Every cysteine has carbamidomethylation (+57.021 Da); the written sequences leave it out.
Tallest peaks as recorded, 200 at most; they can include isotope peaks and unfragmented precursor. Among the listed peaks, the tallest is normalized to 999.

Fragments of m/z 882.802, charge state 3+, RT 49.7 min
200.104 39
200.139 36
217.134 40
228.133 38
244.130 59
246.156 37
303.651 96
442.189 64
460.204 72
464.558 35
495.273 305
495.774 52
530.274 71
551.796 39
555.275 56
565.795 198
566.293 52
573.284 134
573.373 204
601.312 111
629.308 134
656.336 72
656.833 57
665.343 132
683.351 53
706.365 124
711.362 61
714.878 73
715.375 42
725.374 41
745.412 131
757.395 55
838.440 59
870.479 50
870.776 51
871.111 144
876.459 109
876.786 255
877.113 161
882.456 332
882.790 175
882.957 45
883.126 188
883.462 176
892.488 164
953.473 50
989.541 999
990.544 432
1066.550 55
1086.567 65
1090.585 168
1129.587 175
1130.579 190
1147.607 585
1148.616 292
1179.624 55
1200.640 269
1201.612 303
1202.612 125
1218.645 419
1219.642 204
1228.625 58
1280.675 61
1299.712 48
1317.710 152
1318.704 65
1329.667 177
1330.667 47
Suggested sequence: AATSELKPFNAAQVAGTPFGDLTIAR (99%)
Modifications: none; Formula: C118H188N32O37; Calculated mass: 2645.3813 Da; Intensity explained: 77%; Bond coverage: 15 of 25
Peaks accounted for:
int(AQ): 200.104
int(QV-CO): 200.139
int(QV): 228.133
b3: 244.130
y2: 246.156
b5-H2O: 442.189
b5: 460.204
y9++: 495.273
y9++ isotope: 495.774
b10++: 530.274
b6-H2O: 555.275
b11++: 565.795
b11++ isotope: 566.293
b6: 573.284
y5: 573.373
b12++: 601.312
b13-H2O++: 656.336
b13-H2O++ isotope: 656.833
b13++: 665.343
b14-NH3++: 706.365
b14++: 714.878
b14++ isotope: 715.375
y7: 745.412
precursor-H2O+++: 876.786
precursor-H2O+++ isotope: 877.113
y8: 892.488
y9: 989.541
y9 isotope: 990.544
y10: 1090.585
y11-H2O: 1129.587
b11: 1130.579
y11: 1147.607
y11 isotope: 1148.616
y12-H2O: 1200.640
b12: 1201.612
b12 isotope: 1202.612
y12: 1218.645
y12 isotope: 1219.642
y13-H2O: 1299.712
y13: 1317.710
y13 isotope: 1318.704
b13: 1329.667
b13 isotope: 1330.667

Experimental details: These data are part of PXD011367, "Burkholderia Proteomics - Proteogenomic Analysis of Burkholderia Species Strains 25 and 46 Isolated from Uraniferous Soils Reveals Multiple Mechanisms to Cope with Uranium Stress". Sample: Burkholderia sp. H5.7(2011). Sample details: strain: SRS-46; genome: SAMN08567954; material: cells; treatment: uranyl nitrate; dose: 1000 µM uranium; time: 1 day; medium: 4 M medium with 0.04% yeast extract. Digestion was done with trypsin. The instrument was Q Exactive.